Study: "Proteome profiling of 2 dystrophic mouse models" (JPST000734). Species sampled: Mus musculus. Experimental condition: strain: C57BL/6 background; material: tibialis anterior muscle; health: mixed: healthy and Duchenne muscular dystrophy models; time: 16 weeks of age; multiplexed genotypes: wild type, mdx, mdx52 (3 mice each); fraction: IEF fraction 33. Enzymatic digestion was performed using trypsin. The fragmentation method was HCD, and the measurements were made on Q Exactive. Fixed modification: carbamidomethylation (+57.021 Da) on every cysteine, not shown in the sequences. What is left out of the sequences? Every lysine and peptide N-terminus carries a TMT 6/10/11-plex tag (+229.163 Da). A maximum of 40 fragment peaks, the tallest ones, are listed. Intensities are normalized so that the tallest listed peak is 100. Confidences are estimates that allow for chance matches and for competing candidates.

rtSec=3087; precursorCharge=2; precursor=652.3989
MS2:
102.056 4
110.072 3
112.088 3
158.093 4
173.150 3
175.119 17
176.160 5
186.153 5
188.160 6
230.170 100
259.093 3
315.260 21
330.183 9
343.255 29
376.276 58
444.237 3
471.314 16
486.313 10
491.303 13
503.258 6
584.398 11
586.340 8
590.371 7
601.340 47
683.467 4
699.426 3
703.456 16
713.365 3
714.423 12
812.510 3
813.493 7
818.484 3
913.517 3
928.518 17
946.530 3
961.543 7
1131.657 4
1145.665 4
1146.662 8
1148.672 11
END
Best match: LEELVDK
Estimated probability: 0.98
Chemical formula: C53[13C]8H104N10[15N]2O18
Theoretical neutral mass: 1302.7801 Da
Intensity explained: 68%
Bonds covered: 5 of 6
Identified fragments: 230.170 is cleaved tag, 376.276 is y1, 601.340 is b3, 343.255 is b1, 315.260 is a1, 928.518 is b6, 703.456 is y4, 491.303 is y2, 714.423 is b4, 813.493 is b5, 961.543 is y6, 590.371 is y3, 102.056 is imm(E), 259.093 is EE internal